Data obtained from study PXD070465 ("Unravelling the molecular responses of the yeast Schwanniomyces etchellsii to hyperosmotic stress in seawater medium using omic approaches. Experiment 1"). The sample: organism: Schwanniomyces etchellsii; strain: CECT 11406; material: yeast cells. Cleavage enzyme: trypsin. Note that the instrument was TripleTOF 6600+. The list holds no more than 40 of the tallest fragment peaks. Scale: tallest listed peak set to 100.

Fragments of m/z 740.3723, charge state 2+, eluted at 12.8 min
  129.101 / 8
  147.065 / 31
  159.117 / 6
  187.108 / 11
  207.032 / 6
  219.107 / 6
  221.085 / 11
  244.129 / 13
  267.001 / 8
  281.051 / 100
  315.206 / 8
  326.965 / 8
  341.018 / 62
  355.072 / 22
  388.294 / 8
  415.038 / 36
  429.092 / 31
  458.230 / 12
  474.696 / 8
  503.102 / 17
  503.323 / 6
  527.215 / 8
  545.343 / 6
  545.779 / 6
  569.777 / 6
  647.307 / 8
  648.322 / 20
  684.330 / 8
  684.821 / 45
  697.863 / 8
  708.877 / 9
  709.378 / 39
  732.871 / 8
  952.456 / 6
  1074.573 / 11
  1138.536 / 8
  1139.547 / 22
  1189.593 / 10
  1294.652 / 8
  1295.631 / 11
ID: SVGVDAM(+15.99)SVDDLKK (90%)
Modified residues: oxidation on M7 | Theoretical neutral mass: 1478.7287 Da | Mass error: +0.9 ppm | Backbone bonds with an ion: 5 of 13 | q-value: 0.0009 | Measured neutral mass: 1478.730 Da | Residues the ladder does not order: S1-V2, V4-D5, A6-D10, L12-K14
Identified fragments:
159.117 a2
187.108 b2
244.129 b3
388.294 y3
458.230 b5
503.323 y4